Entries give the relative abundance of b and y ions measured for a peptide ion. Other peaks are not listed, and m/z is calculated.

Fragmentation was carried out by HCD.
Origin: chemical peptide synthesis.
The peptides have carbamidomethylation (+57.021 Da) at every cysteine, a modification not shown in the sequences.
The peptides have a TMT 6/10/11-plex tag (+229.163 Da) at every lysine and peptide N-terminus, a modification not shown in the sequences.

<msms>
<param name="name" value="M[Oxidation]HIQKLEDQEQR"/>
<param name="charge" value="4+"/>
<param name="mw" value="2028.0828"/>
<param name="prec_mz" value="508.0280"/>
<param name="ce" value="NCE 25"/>
<m_z>701.878 675.306 637.849 576.311 560.279 514.265 505.949 490.611 452.269 409.255 378.207 371.560 314.178 303.178 257.636</m_z>
<rel>1.00 0.25 0.50 0.50 0.25 0.75 0.50 0.50 0.50 0.25 0.25 0.50 0.25 0.50 0.25</rel>
<assignment>"y9²⁺" "y5" "y8²⁺" "b10³⁺" "y4" "b2" "y10³⁺" "b8³⁺" "b7³⁺" "b6³⁺" "b4²⁺" "b5³⁺" "b3²⁺" "y2" "b2²⁺"</assignment>
</msms>

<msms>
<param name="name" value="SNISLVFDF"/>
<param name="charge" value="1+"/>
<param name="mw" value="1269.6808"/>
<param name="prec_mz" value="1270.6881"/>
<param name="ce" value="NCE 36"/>
<m_z>1105.609 990.582 843.514 744.445 631.361 544.329 431.245 317.202</m_z>
<rel>0.08 0.06 0.20 0.56 1.00 0.36 0.60 0.13</rel>
<assignment>"b8" "b7" "b6" "b5" "b4" "b3" "b2" "b1"</assignment>
</msms>

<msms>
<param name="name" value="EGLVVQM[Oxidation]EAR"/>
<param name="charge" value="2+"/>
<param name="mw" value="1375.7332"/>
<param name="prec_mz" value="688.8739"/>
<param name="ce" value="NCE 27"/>
<m_z>1202.629 1131.592 1018.535 1002.549 961.514 855.514 848.429 749.361 727.455 650.293 628.387 529.318 522.234 416.234 375.199 359.213 246.156 175.119</m_z>
<rel>0.12 0.40 0.27 0.07 0.04 0.32 0.15 0.14 0.44 0.10 0.56 0.31 0.02 0.08 0.05 0.43 1.00 0.33</rel>
<assignment>"b9" "b8" "y9" "b7" "y8" "b6" "y7" "y6" "b5" "y5" "b4" "b3" "y4" "b2" "y3" "b1" "y2" "y1"</assignment>
</msms>

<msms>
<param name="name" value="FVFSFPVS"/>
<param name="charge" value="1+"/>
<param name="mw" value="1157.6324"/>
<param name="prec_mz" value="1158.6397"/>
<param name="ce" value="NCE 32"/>
<m_z>1053.597 857.476 710.407 623.375 476.307 377.239 302.171</m_z>
<rel>0.11 0.54 1.00 0.53 0.63 0.51 0.07</rel>
<assignment>"b7" "b5" "b4" "b3" "b2" "b1" "y3"</assignment>
</msms>

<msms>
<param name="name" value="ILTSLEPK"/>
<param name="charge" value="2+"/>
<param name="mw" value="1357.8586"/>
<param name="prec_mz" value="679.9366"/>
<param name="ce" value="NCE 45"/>
<m_z>903.535 886.545 802.487 757.502 715.455 644.418 602.371 557.386 473.328 456.338 376.276 343.254</m_z>
<rel>0.07 0.15 0.05 0.11 0.05 0.25 0.06 0.27 1.00 0.27 0.17 0.62</rel>
<assignment>"y6" "b6" "y5" "b5" "y4" "b4" "y3" "b3" "y2" "b2" "y1" "b1"</assignment>
</msms>

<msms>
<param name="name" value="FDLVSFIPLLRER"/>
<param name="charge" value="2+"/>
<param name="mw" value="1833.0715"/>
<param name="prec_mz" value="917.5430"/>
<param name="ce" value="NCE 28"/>
<m_z>1659.967 1530.925 1457.848 1374.823 1342.821 1261.739 1229.736 1130.668 1051.603 1043.636 938.518 830.487 791.450 783.484 765.966 729.427 704.418 686.431 671.914 615.372 605.350 573.347 565.838 492.266 460.263 377.239 304.162 175.119</m_z>
<rel>0.24 0.05 0.08 0.01 0.42 0.03 0.12 0.27 0.34 0.09 0.17 0.60 0.14 0.34 0.12 0.10 0.34 0.02 0.93 0.02 0.28 0.03 0.01 1.00 0.04 0.16 0.09 0.42</rel>
<assignment>"b12" "b11" "y12" "b10" "y11" "b9" "y10" "y9" "b7" "y8" "b6" "b12²⁺" "b5" "y6" "b11²⁺" "y12²⁺" "b4" "y5" "y11²⁺" "y10²⁺" "b3" "y4" "y9²⁺" "b2" "y3" "b1" "y2" "y1"</assignment>
</msms>

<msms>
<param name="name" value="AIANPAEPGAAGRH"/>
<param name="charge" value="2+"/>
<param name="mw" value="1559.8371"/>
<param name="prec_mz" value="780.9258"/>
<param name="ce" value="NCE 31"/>
<m_z>1260.644 1249.674 1192.652 1147.560 1121.615 1076.523 1050.578 962.480 896.504 865.427 794.390 767.461 703.391 696.424 665.348 630.826 599.371 511.274 485.328 481.744 440.236 414.291 369.199 301.207 156.077</m_z>
<rel>0.16 0.03 0.03 0.31 0.03 0.21 0.02 0.54 0.70 0.05 0.07 0.14 0.62 0.04 1.00 0.01 0.80 0.06 0.48 0.02 0.02 0.56 0.03 0.55 0.13</rel>
<assignment>"y13" "b12" "b11" "y12" "b10" "y11" "b9" "y10" "b7" "y9" "y8" "b6" "b13²⁺" "b5" "y7" "y13²⁺" "b4" "y5" "b3" "y10²⁺" "y4" "b2" "y3" "b1" "y1"</assignment>
</msms>

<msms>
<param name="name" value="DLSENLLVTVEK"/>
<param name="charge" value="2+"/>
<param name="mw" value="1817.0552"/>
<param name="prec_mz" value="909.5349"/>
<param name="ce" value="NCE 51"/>
<m_z>1014.567 901.483 788.399 705.434 674.356 604.387 545.313 505.318 458.281 376.276 345.197</m_z>
<rel>0.02 0.07 0.43 0.02 0.32 0.02 0.27 0.06 0.28 0.16 1.00</rel>
<assignment>"b7" "b6" "b5" "y4" "b4" "y3" "b3" "y2" "b2" "y1" "b1"</assignment>
</msms>

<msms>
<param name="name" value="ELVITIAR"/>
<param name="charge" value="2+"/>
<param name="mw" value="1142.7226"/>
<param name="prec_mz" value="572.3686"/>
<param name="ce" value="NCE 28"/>
<m_z>969.618 898.581 785.524 684.449 672.440 573.372 472.297 460.288 359.213 246.156 175.119</m_z>
<rel>0.19 0.12 0.41 0.21 0.11 0.49 0.21 0.06 0.40 0.06 1.00</rel>
<assignment>"b7" "b6" "y7" "b4" "y6" "y5" "b2" "y4" "b1" "y2" "y1"</assignment>
</msms>

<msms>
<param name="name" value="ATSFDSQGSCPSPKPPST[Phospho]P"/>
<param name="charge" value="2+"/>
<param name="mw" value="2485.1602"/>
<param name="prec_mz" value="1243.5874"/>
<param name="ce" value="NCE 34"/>
<m_z>1908.953 1735.792 1520.702 1463.680 1376.648 1270.557 1216.618 1119.565 1110.526 1095.549 1032.533 1023.494 966.473 954.980 935.480 838.414 751.382 636.355 578.222 489.287 481.169 402.255 301.207 297.085 116.071</m_z>
<rel>0.12 0.05 0.04 0.01 0.03 0.18 0.13 0.14 0.14 0.20 0.17 0.01 0.09 0.92 0.04 0.01 0.64 0.17 1.00 0.10 0.10 0.19 0.11 0.01 0.01</rel>
<assignment>"b14" "y14" "y12" "y11" "y10" "b10" "y9" "y8" "b9" "b17²⁺" "y7" "b8" "b7" "b14²⁺" "y6" "b6" "b5" "b4" "y5" "b3" "y4" "b2" "b1" "y2" "y1"</assignment>
</msms>